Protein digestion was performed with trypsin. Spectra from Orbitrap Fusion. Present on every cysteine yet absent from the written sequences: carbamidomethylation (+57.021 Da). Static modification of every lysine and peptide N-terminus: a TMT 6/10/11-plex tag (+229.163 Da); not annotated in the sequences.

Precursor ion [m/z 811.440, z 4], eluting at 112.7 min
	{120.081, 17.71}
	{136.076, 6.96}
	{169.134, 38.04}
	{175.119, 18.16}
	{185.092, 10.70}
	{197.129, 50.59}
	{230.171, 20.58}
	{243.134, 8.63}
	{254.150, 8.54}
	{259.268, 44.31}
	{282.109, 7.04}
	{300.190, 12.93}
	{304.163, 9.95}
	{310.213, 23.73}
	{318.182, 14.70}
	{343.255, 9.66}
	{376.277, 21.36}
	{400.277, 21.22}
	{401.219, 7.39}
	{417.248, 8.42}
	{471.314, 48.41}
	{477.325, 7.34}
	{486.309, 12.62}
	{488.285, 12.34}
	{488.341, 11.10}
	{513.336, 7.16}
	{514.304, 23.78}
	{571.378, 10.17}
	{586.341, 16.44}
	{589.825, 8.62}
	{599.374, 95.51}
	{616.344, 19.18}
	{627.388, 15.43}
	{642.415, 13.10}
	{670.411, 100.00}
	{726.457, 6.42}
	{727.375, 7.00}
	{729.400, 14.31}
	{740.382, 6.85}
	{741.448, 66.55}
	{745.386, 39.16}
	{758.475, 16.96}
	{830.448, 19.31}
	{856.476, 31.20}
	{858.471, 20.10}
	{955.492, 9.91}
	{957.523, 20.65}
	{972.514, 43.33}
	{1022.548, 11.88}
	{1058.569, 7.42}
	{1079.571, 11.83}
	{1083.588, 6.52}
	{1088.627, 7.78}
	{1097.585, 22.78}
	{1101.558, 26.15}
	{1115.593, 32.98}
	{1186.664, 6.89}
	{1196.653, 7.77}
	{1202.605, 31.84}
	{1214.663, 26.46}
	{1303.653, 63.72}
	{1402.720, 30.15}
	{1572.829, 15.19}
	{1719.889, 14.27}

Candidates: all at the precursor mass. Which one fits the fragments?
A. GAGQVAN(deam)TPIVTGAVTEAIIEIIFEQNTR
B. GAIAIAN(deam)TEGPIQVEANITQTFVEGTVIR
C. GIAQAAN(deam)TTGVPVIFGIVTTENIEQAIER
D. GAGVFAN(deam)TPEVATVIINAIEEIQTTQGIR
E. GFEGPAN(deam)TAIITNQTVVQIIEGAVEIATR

GIAQAAN(deam)TTGVPVIFGIVTTENIEQAIER (C).

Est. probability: 0.99
Ion assignments: 120.081 -> imm. F | 169.134 -> internal VP-CO | 175.119 -> y1 | 197.129 -> internal VP | 230.171 -> tag ion | 243.134 -> internal IE | 254.150 -> internal GVP | 304.163 -> y2 | 310.213 -> internal PVI | 318.182 -> internal IFG | 400.277 -> b2 | 417.248 -> y3 | 471.314 -> b3 | 488.285 -> y4 | 514.304 -> internal PVIFG | 571.378 -> a4 | 599.374 -> b4 | 616.344 -> y5 | 627.388 -> internal PVIFGI | 642.415 -> a5 | 670.411 -> b5 | 727.375 -> y6-H2O | 741.448 -> b6 | 745.386 -> y6 | 856.476 -> b7 | 858.471 -> y7 | 955.492 -> y8-NH3 | 957.523 -> b8 | 972.514 -> y8 | 1058.569 -> b9 | 1097.585 -> b10-H2O | 1101.558 -> y9 | 1115.593 -> b10 | 1186.664 -> a11 | 1196.653 -> b11-H2O | 1202.605 -> y10 | 1214.663 -> b11 | 1303.653 -> y11 | 1402.720 -> y12 | 1572.829 -> y14 | 1719.889 -> y15